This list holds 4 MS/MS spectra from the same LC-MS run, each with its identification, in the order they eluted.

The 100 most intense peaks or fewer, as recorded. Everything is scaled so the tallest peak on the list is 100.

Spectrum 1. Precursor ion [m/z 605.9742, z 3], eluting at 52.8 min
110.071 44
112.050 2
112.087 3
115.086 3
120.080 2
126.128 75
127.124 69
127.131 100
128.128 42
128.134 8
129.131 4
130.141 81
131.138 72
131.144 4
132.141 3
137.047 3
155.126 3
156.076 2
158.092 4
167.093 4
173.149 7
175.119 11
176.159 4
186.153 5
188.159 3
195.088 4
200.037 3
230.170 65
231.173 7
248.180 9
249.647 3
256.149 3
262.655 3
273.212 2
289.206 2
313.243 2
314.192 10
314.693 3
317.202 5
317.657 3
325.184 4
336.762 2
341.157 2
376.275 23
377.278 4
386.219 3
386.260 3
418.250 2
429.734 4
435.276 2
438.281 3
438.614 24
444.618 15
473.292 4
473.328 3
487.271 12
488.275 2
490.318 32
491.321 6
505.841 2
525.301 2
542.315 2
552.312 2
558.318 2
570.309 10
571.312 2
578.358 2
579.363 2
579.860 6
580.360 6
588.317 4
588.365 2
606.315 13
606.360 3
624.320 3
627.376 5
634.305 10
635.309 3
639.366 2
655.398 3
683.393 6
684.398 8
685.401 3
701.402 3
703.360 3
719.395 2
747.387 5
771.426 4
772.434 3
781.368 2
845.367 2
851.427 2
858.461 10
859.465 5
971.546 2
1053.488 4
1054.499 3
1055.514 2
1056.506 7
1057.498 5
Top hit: [+229.1629]-STS[+79.9663]M[+15.9949]LISSGHNK[+229.1629] (prob. 95%)
Formula: C67[13C]8H129N18[15N]2O27PS | Theoretical neutral mass: 1814.9003 Da | Explained intensity: 75%
Assignments:
127.131,reporter ion
130.141,reporter ion
126.128,reporter ion
131.138,reporter ion
127.124,reporter ion
230.170,intact tag
110.071,imm(H)
128.128,reporter ion
490.318,y2
376.275,y1
487.271,b3-H3PO4
634.305,b4-H3PO4
858.461,y6
314.192,y3 2+
684.398,y4
128.134,reporter ion
231.173,intact tag isotope
491.321,y2 isotope
859.465,y6 isotope
627.376,y3
317.202,b1
747.387,b5-H3PO4
771.426,y5
377.278,y1 isotope
473.292,y2-NH3
129.131,reporter ion
131.144,reporter ion
429.734,y6 2+
635.309,b4-H3PO4 isotope
685.401,y4 isotope
386.219,y5 2+
314.693,y3 2+ isotope
132.141,reporter ion isotope
772.434,y5 isotope
418.250,b2
289.206,a1
781.368,b5-CH4SO
845.367,b5
488.275,b3-H3PO4 isotope
971.546,y7

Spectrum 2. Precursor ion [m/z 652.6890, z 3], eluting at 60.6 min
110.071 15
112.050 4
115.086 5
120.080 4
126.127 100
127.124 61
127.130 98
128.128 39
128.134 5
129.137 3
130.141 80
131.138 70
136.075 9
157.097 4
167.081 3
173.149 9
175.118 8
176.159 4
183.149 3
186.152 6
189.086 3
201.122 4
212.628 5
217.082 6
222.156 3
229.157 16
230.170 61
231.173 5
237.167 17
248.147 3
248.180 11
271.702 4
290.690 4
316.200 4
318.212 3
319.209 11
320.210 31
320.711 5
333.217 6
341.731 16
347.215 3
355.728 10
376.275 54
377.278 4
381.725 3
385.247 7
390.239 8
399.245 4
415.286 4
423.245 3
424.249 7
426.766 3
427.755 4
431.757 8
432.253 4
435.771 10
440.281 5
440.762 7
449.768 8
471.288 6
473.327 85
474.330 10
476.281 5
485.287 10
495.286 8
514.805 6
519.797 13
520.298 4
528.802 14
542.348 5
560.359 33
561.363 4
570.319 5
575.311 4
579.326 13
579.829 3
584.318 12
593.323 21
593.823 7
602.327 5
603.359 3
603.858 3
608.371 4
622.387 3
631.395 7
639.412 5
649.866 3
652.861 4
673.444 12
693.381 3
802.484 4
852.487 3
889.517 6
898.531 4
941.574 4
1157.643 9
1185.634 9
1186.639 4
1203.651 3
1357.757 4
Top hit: [+229.1629]-ARLS[+79.9663]ASTASELSPK[+229.1629] (prob. 99%)
Formula: C75[13C]8H145N20[15N]2O29P | Theoretical neutral mass: 1955.0495 Da | Explained intensity: 73%
Assignments:
126.127,reporter ion
127.130,reporter ion
473.327,y2
130.141,reporter ion
131.138,reporter ion
127.124,reporter ion
230.170,intact tag
376.275,y1
128.128,reporter ion
560.359,y3
320.210,b4-H3PO4 2+
593.323,b10-H3PO4 2+
237.167,y2 2+
229.157,b2 2+
528.802,b9-H3PO4 2+
673.444,y4
355.728,b5-H3PO4 2+
485.287,b8-H3PO4 2+
474.330,y2 isotope
1185.634,b10-H3PO4
449.768,b7-H3PO4 2+
593.823,b10-H3PO4 2+ isotope
217.082,SE internal
889.517,y6
320.711,b4-H3PO4 2+ isotope
542.348,y3-H2O
440.281,b2-NH3
128.134,reporter ion
639.412,b4-H3PO4
231.173,intact tag isotope
399.245,b6-H3PO4 2+
1186.639,b10-H3PO4 isotope
377.278,y1 isotope
802.484,y5
561.363,y3 isotope
201.122,LS internal
898.531,b7-H3PO4
649.866,b11-H3PO4 2+
693.381,b12-H3PO4 2+
189.086,ST internal
129.137,reporter ion

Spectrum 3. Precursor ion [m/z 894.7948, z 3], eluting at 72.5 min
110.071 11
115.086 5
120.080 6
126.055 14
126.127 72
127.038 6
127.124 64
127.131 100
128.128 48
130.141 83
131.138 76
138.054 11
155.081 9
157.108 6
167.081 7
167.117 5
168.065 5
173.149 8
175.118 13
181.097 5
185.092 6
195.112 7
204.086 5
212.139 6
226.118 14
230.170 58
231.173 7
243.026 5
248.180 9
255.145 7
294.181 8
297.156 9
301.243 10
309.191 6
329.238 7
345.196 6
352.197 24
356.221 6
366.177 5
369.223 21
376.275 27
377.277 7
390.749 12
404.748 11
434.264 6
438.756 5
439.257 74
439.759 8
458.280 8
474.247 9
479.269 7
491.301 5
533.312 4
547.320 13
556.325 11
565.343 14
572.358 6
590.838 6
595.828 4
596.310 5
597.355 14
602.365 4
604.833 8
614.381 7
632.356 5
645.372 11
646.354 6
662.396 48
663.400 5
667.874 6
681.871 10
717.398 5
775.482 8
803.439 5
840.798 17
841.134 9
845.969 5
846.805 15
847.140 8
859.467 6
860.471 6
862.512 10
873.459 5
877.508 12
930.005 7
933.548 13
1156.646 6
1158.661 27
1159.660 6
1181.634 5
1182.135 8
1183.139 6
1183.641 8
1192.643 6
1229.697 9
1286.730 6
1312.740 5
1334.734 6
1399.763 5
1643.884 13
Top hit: [+229.1629]-VERPPS[+79.9663]PFSM[+15.9949]APQASLPPVPPR (prob. 99%)
Formula: C115[13C]4H190N30[15N]O35PS | Theoretical neutral mass: 2681.3603 Da | Explained intensity: 68%
Assignments:
127.131,reporter ion
130.141,reporter ion
131.138,reporter ion
439.257,b6-H3PO4 2+
126.127,reporter ion
127.124,reporter ion
230.170,intact tag
662.396,y6
128.128,reporter ion
1158.661,y11
352.197,y3-NH3
369.223,y3
565.343,y5
597.355,b3-NH3
175.118,y1
933.548,y9
1643.884,y16-CH4SO
877.508,b6-H3PO4
645.372,y6-NH3
404.748,b5 2+
862.512,y8
301.243,a1
1229.697,y12
297.156,APQ internal
294.181,PPV internal
775.482,y7
439.759,b6-H3PO4 2+ isotope
458.280,b2
604.833,b9-H3PO4 2+
255.145,y2-NH3
614.381,b3
231.173,intact tag isotope
329.238,b1
157.108,y1-H2O
120.080,imm(F)
1159.660,y11 isotope
356.221,b4 2+
663.400,y6 isotope
873.459,precursor-CH4SO 3+
1312.740,y13-CH4SO
1399.763,y14-CH4SO

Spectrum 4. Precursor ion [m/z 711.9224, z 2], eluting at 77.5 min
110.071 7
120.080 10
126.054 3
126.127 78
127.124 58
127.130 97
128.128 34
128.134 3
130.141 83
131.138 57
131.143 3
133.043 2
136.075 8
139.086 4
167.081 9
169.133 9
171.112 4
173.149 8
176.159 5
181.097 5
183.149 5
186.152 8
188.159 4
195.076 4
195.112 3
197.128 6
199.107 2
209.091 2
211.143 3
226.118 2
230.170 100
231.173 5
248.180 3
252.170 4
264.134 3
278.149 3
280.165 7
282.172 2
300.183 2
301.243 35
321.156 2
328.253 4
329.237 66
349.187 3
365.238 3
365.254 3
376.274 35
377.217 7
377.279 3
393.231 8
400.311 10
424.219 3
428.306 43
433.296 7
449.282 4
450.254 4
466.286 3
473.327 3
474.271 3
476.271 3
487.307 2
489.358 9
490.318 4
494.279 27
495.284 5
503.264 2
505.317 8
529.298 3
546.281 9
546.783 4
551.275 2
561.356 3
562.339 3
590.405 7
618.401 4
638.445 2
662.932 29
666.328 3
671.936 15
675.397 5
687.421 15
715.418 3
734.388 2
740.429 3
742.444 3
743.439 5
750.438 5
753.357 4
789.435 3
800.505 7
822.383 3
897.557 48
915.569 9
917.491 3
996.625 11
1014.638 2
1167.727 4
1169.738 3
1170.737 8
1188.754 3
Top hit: [+229.1629]-VVPLS[+79.9663]LEK[+229.1629] (prob. 99%)
Formula: C57[13C]8H114N11[15N]2O19P | Theoretical neutral mass: 1421.8301 Da | Explained intensity: 72%
Assignments:
230.170,intact tag
127.130,reporter ion
130.141,reporter ion
126.127,reporter ion
329.237,b1
127.124,reporter ion
131.138,reporter ion
897.557,y6-H3PO4
428.306,b2
301.243,a1
376.274,y1
128.128,reporter ion
662.932,precursor-H3PO4 2+
687.421,y4-H3PO4
996.625,y7-H3PO4
400.311,a2
169.133,VP-CO internal
505.317,y2
800.505,y5-H3PO4
197.128,VP internal
183.149,PL-CO internal
231.173,intact tag isotope
618.401,y3
449.282,y6-H3PO4 2+
128.134,reporter ion
377.279,y1 isotope
131.143,reporter ion
211.143,PL internal
487.307,y2-H2O
638.445,b4

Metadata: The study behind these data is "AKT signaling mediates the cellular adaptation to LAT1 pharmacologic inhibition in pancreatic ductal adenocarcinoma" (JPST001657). Taxonomy: Homo sapiens. Peptides were produced with trypsin as the protease. The mass spectrometer used for acquisition was Q Exactive.